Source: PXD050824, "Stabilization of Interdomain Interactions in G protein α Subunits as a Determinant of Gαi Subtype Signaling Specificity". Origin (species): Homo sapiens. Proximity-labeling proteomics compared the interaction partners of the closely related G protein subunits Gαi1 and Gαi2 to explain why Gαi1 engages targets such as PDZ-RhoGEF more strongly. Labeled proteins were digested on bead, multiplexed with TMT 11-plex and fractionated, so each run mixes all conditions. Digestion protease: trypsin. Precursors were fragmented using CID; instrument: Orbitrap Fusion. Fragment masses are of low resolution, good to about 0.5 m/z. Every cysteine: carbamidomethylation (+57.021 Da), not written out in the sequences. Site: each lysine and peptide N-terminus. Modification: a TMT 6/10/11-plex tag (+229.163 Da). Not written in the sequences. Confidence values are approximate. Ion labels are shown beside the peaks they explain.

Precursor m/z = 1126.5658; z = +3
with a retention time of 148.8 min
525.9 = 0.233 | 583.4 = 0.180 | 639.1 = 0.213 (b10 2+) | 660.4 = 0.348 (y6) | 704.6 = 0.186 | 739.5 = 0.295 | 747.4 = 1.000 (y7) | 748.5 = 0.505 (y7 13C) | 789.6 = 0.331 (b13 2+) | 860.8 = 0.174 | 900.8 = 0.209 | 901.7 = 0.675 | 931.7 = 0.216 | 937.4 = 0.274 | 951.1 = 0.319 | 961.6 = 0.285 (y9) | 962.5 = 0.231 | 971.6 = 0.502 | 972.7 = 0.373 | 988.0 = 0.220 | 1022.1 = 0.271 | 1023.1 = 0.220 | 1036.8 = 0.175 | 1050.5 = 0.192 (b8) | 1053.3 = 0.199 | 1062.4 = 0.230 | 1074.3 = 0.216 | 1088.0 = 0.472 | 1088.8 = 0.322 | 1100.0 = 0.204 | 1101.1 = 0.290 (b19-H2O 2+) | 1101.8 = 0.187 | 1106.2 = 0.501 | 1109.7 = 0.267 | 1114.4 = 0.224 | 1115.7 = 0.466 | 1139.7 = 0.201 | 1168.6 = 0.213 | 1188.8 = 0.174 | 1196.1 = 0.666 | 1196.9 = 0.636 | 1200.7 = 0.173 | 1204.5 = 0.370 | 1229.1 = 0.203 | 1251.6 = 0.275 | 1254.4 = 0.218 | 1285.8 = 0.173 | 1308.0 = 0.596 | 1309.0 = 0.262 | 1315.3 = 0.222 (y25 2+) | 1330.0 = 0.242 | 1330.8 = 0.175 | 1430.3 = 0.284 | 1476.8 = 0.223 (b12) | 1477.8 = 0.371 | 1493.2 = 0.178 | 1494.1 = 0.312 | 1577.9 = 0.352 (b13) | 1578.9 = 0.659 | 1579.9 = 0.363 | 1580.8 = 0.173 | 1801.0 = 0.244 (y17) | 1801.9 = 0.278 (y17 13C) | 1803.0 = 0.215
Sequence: MGMEAVMALLEATPDTPACVVTLSGNQSVR (0.90)
Modified residues: only the fixed ones | Chemical formula: C139[13C]4H242N37[15N]O47S4 | Theoretical neutral mass: 3376.6702 Da | Mass error: +1.6 ppm | Backbone bonds with an ion: 8 of 29 | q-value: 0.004 | Measured neutral mass: 3376.676 Da